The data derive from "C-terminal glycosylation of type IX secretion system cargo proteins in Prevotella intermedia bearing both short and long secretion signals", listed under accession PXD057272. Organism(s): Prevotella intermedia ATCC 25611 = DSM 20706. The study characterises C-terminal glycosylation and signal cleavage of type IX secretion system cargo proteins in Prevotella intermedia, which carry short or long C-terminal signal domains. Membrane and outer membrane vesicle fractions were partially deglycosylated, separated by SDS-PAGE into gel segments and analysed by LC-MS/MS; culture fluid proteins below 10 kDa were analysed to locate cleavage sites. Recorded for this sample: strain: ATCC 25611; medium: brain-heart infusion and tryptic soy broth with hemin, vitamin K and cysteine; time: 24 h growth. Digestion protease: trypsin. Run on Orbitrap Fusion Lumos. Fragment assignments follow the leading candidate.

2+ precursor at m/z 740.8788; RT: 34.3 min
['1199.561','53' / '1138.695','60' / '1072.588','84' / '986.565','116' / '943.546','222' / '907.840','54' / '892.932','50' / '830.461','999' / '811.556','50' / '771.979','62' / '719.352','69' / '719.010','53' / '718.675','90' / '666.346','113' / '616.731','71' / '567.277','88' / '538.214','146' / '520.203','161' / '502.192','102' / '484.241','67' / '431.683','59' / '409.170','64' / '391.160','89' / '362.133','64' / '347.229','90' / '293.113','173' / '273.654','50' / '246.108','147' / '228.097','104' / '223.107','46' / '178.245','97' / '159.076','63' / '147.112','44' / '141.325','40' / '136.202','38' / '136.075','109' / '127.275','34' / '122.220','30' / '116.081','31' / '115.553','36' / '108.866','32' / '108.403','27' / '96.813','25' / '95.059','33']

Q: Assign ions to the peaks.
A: y1 +K (147.112); y3 +TV (347.229); y8 (830.461); y9 +I (943.546); y10 +E (1072.588); b2 +TG (159.076); b3 +S (246.108); b4 +Y (409.170); b5 +E (538.214); b3-H2O (228.097); b4-H2O (391.160); b5-H2O (520.203); int YE (293.113); int PEGTV (484.241); immonium Y (136.075)

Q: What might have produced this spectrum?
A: TGSYEIPEGTVTVK
Est. probability: 99%

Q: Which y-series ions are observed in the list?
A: y1, y3, y8, y9 and y10.

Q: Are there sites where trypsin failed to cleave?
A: Missed sites: 0.